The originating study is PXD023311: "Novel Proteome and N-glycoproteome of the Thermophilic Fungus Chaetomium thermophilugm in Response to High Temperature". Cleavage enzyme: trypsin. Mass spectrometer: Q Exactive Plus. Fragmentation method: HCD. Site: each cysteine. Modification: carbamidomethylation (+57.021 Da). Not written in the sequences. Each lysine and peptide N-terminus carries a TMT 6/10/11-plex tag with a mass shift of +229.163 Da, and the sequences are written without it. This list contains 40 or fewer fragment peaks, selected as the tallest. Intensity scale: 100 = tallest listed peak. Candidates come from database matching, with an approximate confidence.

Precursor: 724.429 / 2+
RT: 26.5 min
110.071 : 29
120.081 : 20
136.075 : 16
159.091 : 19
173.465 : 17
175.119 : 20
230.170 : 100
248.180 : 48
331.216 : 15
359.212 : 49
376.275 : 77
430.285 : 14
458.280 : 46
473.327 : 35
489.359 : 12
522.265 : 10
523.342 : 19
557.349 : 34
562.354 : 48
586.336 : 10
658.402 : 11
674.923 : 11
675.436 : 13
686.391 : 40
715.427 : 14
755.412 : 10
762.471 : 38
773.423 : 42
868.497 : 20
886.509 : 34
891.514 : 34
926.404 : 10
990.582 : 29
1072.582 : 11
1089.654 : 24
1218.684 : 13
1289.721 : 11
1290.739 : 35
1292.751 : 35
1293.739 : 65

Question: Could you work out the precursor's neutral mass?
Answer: With 1.00728 as the proton mass, (m/z − 1.00728) × 2 = 1446.843 Da.

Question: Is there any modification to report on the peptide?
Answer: No, there is none to report.

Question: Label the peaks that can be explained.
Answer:
376.275 → y1 +K
562.354 → y2 +W
675.436 → y3 +I
762.471 → y4 +S
891.514 → y5 +E
990.582 → y6 +V
1089.654 → y7 +V
359.212 → b1 +E
458.280 → b2 +V
557.349 → b3 +V
686.391 → b4 +E
773.423 → b5 +S
886.509 → b6 +I
1072.582 → b7 +W
755.412 → b5-H2O
868.497 → b6-H2O
331.216 → a1
430.285 → a2
715.427 → precursor-H2O++
159.091 → immonium W
230.170 → tag ion

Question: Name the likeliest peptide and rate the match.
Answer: EVVESIWK (prob. 0.99)

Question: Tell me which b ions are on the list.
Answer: b1, b2, b3, b4, b5, b6 and b7.